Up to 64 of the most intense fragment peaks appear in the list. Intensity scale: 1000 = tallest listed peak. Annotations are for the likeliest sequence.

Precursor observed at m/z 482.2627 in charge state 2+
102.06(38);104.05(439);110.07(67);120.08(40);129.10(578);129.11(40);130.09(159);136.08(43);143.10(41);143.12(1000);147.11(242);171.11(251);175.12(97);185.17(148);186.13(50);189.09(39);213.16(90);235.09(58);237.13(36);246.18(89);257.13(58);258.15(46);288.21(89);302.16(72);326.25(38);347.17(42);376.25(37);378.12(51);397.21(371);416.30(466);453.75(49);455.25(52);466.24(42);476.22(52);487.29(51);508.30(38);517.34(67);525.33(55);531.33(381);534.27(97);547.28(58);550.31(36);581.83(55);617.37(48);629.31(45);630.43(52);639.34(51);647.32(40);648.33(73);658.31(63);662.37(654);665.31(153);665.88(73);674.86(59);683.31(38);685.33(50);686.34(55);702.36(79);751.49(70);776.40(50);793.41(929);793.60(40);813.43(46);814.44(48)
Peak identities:
147.11  y1
416.30  y3
531.33  y4
662.37  y5
793.41  y6
397.21  y6++
453.75  y7++
171.11  b2
302.16  b3
129.10  y1-H2O
130.09  y1-NH3
143.12  a2
378.12  internal MMD
104.05  M immonium
129.11  R immonium
Hits:
  GIMMDLRK: 99%
Chemical formula: C40H74N12O11S2
Theoretical neutral mass: 962.5041 Da
Mass error: +7.0 ppm
Share of listed intensity explained: 66%
Bonds covered: 6 of 7
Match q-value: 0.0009
Protein's organism: Acididesulfobacillus acetoxydans
Neutral mass: 962.511 Da
Likely interfering peptide: IDRENGKISLGLK/3 at m/z 481.62, with y5 517.34, y6 630.43, b6 685.33, b7 813.43

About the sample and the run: The sample under study is from Acididesulfobacillus acetoxydans. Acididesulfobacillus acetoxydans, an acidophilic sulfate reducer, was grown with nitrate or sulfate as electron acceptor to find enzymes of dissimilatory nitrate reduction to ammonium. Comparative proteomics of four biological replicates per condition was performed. Experimental condition: strain: DSM 29876; material: cells; medium: anoxic basal medium with glycerol and yeast extract; time: mid-exponential phase; treatment: sulfate as electron acceptor (20 mM sulfate). The digestion used trypsin. The instrument was Orbitrap Exploris 480, and the fragmentation method was HCD.